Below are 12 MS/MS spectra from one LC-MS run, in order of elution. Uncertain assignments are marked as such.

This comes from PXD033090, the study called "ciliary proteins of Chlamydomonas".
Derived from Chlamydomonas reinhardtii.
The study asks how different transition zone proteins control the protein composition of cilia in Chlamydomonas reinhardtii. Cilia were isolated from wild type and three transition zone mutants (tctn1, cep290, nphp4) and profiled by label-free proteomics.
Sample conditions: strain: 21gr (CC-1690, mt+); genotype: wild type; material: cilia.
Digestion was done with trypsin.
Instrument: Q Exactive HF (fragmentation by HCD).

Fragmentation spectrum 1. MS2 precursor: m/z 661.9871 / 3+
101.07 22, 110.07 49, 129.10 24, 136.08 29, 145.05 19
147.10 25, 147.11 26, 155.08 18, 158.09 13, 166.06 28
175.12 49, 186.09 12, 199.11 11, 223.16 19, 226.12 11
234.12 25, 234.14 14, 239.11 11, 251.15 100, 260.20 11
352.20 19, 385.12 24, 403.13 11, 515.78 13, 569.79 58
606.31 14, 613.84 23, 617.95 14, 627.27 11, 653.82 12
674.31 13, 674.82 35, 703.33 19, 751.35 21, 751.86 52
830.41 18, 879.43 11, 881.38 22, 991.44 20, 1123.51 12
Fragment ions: 175.12 [y1], 606.31 [y5], 830.41 [y7], 674.31 [y12^2+], 751.35 [y14^2+], 251.15 [b2], 352.20 [b3], 158.09 [y1-NH3], 223.16 [a2], 226.12 [int. PGA], 101.07 [imm. Q], 110.07 [imm. H], 136.08 [imm. Y], 674.82 [y12^2+ isotope], 751.86 [y14^2+ isotope]
Best hit: LHTEPGPGAYESHTTTQR picked at isotope +2 90%
Chemical formula: C84H128N26O30
Intensity explained: 50%
Cleavages seen: 7 of 17
Source protein: Uncharacterized protein (CHLRE_10g432770v5, A0A2K3D9Z2)

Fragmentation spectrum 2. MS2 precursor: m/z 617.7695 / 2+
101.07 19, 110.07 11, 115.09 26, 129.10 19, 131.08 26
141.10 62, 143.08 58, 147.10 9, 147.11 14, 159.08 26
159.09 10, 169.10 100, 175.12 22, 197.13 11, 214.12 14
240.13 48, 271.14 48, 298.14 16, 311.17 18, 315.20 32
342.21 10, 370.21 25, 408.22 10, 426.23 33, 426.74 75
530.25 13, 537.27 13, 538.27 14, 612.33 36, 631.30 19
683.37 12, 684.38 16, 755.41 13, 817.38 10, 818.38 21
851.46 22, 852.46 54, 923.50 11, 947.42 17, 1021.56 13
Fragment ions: 175.12 [y1], 530.25 [y4], 631.30 [y5], 817.38 [y6], 159.08 [b2], 131.08 [a2], 110.07 [imm. H], 159.09 [imm. W], 818.38 [y6 isotope]
Best hit: SAEEWTSHMR picked at isotope +1 75%

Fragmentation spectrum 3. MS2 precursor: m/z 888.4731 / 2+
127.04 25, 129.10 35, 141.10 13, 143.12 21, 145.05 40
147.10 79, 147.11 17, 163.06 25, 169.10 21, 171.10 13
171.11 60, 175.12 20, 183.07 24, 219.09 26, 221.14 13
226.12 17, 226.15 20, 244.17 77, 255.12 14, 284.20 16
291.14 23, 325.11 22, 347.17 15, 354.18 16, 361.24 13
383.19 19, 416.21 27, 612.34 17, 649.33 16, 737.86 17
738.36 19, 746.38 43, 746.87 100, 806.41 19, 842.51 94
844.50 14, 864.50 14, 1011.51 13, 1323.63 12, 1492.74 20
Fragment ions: 147.11 [y1], 244.17 [y2], 1323.63 [y12], 746.38 [y14^2+], 171.11 [b2], 284.20 [b3], 129.10 [y1-H2O], 226.15 [y2-H2O], 737.86 [y14-NH3^2+], 806.41 [b16-NH3^2+], 143.12 [a2], 226.12 [int. PAG], 354.18 [int. PAGQ], 738.36 [y14-NH3^2+ isotope], 746.87 [y14^2+ isotope]
Best hit: VALPAGQQDTYATSKPK picked at isotope +1 85%
Chemical formula: C78H127N21O26
Intensity explained: 44%
Cleavages seen: 5 of 16

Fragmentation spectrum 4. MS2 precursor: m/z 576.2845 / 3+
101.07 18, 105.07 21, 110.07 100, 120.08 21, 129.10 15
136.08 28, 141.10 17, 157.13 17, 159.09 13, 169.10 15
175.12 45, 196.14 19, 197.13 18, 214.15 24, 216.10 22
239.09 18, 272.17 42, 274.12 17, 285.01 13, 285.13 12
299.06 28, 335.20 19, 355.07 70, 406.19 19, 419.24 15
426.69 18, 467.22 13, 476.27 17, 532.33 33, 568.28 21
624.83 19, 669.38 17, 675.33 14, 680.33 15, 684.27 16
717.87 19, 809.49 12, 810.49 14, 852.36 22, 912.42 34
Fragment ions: 175.12 [y1], 419.24 [y3], 532.33 [y4], 669.38 [y5], 335.20 [y5^2+], 675.33 [y10^2+], 101.07 [a2], 110.07 [imm. H], 120.08 [imm. F], 136.08 [imm. Y]
Best hit: GATFHYQDHHLMLR picked at isotope +1 75%

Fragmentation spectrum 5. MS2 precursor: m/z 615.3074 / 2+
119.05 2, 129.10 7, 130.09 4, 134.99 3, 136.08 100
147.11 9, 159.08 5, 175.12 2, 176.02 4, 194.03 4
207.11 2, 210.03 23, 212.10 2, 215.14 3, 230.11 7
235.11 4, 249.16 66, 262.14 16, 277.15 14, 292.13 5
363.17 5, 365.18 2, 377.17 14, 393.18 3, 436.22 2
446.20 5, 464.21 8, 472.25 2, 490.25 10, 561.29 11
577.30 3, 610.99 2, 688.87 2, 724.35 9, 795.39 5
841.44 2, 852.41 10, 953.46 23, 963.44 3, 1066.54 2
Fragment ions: 147.11 [y1], 262.14 [y2], 377.17 [y3], 490.25 [y4], 561.29 [y5], 724.35 [y6], 795.39 [y7], 852.41 [y8], 953.46 [y9], 1066.54 [y10], 277.15 [b2], 129.10 [y1-H2O], 130.09 [y1-NH3], 249.16 [a2], 159.08 [int. TG], 207.11 [int. AY-CO], 212.10 [int. TGA-H2O], 215.14 [int. LT], 230.11 [int. TGA], 235.11 [int. AY], 292.13 [int. GAY], 363.17 [int. GAYA], 393.18 [int. TGAY], 136.08 [imm. Y]
Best hit: YLTGAYAIDDK 99%
Chemical formula: C56H84N12O19
Intensity explained: 83%
Cleavages seen: 10 of 10

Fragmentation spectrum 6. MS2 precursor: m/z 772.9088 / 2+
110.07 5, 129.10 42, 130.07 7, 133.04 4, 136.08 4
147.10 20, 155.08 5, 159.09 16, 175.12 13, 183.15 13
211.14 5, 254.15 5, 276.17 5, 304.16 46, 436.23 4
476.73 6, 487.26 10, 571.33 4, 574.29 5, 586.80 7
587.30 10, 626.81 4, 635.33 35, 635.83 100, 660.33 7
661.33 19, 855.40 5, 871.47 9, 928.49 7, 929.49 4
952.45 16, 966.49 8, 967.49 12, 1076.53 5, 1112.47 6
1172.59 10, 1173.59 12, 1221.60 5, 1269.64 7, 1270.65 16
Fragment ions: 175.12 [y1], 304.16 [y2], 660.33 [y6], 1172.59 [y11], 586.80 [y11^2+], 1269.64 [y12], 635.33 [y12^2+], 276.17 [b2], 626.81 [y12-NH3^2+], 1173.59 [y11 isotope]
Best hit: FKPPTSNIALGDER 90%
Chemical formula: C68H109N19O22
Intensity explained: 28%
Cleavages seen: 5 of 13
Source protein: EF-hand domain-containing protein (CHLRE_10g466650v5, A8I1S7)

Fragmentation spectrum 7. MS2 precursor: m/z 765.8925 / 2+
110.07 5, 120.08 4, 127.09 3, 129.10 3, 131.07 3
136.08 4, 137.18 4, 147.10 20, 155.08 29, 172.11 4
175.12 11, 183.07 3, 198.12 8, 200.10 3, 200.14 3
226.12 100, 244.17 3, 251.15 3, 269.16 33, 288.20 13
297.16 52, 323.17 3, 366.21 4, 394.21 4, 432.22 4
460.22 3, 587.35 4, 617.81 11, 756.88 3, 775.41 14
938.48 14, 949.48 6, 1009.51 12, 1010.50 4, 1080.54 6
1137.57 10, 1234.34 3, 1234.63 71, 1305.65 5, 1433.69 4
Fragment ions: 175.12 [y1], 288.20 [y2], 587.35 [y5], 775.41 [y7], 938.48 [y8], 1009.51 [y9], 1080.54 [y10], 1137.57 [y11], 1234.63 [y12], 617.81 [y12^2+], 1305.65 [y13], 155.08 [b2], 226.12 [b3], 297.16 [b4], 394.21 [b5], 127.09 [a2], 198.12 [a3], 269.16 [a4], 366.21 [a5], 756.88 [prec-H2O^2+], 200.10 [int. GAA], 460.22 [int. PGAAY], 136.08 [imm. Y]
Best hit: PGAAPGAAYGMAVELR 99%
Chemical formula: C67H107N19O20S
Intensity explained: 84%
Cleavages seen: 11 of 15
Source protein: PF6 protein (CHLRE_10g434400v5, Q9ATK5)

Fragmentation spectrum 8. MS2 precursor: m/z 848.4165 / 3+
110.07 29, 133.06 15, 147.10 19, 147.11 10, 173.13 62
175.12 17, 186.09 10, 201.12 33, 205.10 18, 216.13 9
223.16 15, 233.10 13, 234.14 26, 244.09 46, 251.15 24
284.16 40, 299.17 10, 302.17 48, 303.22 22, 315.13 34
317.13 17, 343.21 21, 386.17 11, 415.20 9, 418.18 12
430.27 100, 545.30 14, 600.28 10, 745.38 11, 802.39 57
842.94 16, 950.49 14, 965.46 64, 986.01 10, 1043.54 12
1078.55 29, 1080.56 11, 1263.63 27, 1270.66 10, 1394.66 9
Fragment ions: 175.12 [y1], 303.22 [y2], 1078.55 [y23^2+], 244.09 [b2], 315.13 [b3], 386.17 [b4]
Best hit: DQAAADAGTGPGSAAEQAAALGELDKR picked at isotope +2 55%

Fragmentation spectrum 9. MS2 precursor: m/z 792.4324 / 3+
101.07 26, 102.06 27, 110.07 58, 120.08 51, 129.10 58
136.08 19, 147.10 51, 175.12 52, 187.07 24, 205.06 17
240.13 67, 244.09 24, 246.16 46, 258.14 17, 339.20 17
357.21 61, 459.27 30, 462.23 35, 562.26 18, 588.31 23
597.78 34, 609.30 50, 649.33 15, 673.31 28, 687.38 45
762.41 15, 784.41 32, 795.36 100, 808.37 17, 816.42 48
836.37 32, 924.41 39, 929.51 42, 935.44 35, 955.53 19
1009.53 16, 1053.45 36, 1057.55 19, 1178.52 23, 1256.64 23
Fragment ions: 175.12 [y1], 459.27 [y4], 588.31 [y5], 687.38 [y6], 816.42 [y7], 929.51 [y8], 1057.55 [y9], 1256.64 [y11], 1009.53 [y18^2+], 258.14 [b2], 357.21 [b3], 240.13 [b2-H2O], 339.20 [b3-H2O], 102.06 [a1], 649.33 [int. PEAHTL], 101.07 [imm. Q], 110.07 [imm. H]
Best hit: EKVPEAHTLIAQQLEVEGNLR picked at isotope +1 99%
Chemical formula: C103H172N30O34
Intensity explained: 42%
Cleavages seen: 10 of 20
Source protein: Intraflagellar transport protein 172 (IFT172, Q5DM57)

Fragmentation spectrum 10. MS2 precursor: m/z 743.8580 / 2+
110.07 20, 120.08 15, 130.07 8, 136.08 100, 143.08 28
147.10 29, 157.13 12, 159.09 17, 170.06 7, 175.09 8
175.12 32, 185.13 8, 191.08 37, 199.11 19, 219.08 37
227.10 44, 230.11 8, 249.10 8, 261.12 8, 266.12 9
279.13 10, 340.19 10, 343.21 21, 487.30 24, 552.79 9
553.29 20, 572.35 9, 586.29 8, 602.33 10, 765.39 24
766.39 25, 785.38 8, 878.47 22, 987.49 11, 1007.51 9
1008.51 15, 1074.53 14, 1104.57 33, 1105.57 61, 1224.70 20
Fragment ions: 175.12 [y1], 487.30 [y4], 602.33 [y5], 765.39 [y6], 878.47 [y7], 1104.57 [y9], 552.79 [y9^2+], 219.08 [b2], 191.08 [a2], 157.13 [int. AL-CO], 185.13 [int. AL], 199.11 [int. PE-CO], 227.10 [int. PE], 261.12 [int. YP], 340.19 [int. PEI], 136.08 [imm. Y], 553.29 [y9^2+ isotope], 766.39 [y6 isotope], 1105.57 [y9 isotope]
Best hit: SMYPEIYDQALR picked at isotope +1 99%
Chemical formula: C66H100N16O21S
Intensity explained: 65%
Cleavages seen: 7 of 11
Source protein: Flagellar associated protein (CHLRE_16g654150v5, A0A2K3CT22)

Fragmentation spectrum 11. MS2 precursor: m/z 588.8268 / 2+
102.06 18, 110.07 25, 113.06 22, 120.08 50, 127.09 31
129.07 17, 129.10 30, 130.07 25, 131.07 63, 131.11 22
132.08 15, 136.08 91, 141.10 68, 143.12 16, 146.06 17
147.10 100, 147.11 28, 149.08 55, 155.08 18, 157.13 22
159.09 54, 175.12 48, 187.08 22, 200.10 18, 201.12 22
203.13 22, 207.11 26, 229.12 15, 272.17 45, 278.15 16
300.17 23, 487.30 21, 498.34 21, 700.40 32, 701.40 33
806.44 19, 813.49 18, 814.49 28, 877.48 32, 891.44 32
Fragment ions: 175.12 [y1], 272.17 [y2], 498.34 [y4], 700.40 [y6], 813.49 [y7], 129.07 [b2], 200.10 [b3], 136.08 [imm. Y], 701.40 [y6 isotope], 814.49 [y7 isotope]
Best hit: AGAYLSDLLPR picked at isotope +1 99%
Chemical formula: C53H86N14O16
Intensity explained: 27%
Cleavages seen: 7 of 10
Source protein: Uncharacterized protein (CHLRE_04g212550v5, A0A2K3DTY8)

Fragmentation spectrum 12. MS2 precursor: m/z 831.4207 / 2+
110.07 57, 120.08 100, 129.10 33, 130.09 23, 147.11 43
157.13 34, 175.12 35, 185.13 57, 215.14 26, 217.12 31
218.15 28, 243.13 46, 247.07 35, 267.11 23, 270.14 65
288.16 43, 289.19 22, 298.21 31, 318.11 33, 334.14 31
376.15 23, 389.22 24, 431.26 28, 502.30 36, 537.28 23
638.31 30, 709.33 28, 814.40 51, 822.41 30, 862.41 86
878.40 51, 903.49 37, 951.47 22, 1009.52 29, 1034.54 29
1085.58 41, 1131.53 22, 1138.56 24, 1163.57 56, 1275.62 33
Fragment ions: 147.11 [y1], 218.15 [y2], 289.19 [y3], 288.16 [b3], 129.10 [y1-H2O], 130.09 [y1-NH3], 270.14 [b3-H2O], 822.41 [prec-NH3^2+], 110.07 [imm. H], 120.08 [imm. F]
Best hit: SSLVHEWSGFLEAAK picked at isotope +1 40%